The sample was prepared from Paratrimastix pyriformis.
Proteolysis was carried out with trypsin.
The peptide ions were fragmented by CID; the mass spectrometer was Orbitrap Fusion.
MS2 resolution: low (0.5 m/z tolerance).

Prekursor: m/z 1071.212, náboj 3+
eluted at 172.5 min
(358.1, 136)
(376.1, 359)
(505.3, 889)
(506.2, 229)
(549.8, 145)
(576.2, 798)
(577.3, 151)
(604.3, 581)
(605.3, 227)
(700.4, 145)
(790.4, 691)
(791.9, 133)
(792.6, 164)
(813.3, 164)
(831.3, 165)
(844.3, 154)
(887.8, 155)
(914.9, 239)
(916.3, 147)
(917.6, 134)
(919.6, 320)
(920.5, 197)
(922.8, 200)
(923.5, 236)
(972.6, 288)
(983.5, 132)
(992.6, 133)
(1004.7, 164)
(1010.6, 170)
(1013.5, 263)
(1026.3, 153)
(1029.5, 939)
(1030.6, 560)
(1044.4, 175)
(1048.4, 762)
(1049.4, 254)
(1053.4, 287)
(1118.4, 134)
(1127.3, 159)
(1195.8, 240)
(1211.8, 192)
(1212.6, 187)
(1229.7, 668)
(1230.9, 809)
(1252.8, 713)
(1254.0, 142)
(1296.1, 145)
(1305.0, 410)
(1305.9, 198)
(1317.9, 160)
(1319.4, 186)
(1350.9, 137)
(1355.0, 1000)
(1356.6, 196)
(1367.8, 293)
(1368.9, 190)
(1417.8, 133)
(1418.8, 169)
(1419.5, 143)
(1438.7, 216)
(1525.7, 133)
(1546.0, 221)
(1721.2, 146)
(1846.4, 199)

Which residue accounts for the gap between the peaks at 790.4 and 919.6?
Gap of 129.2 observed, consistent with residue mass 129.0 for glutamate (E).

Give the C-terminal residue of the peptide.
K = lysine.

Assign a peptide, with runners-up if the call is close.
[TMT6plex]-AGFAPDQISLSTQDLADGFEEWVEK[TMT6plex]
Conf.: secure
Not ruled out: -

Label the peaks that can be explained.
1029.5 (b8) | 505.3 (y2 or b3) | 576.2 (b4) | 1048.4 (y6 or y16(2+)) | 1252.8 (y8) | 790.4 (y4) | 1229.7 (b10) | 604.3 (y3) | 1030.6 (b8 iso1) | 1305.0 (b22(2+)) | 376.1 (y1) | 919.6 (y5) | 1367.8 (y9) | 1195.8 (y7) | 923.5 (b16(2+)) | 605.3 (y3 iso1) | 1546.0 (b13) | 1438.7 (y10) | 920.5 (y5 iso1) | 1211.8 (b21(2+) or b10-18) | 1368.9 (y9 iso1) | 1418.8 (b24(2+) or y23-18(2+)) | 831.3 (b14(2+)) | 887.8 (b15(2+)) | 577.3 (b4 iso1) | 916.3 (b7) | 700.4 (b12-18(2+)) | 1254.0 (y8 iso1) | 358.1 (b2) | 1417.8 (b12)

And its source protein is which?
Diaminopimelate decarboxylase (PAPYR_2851, A0ABQ8UP92), residues 119 to 143.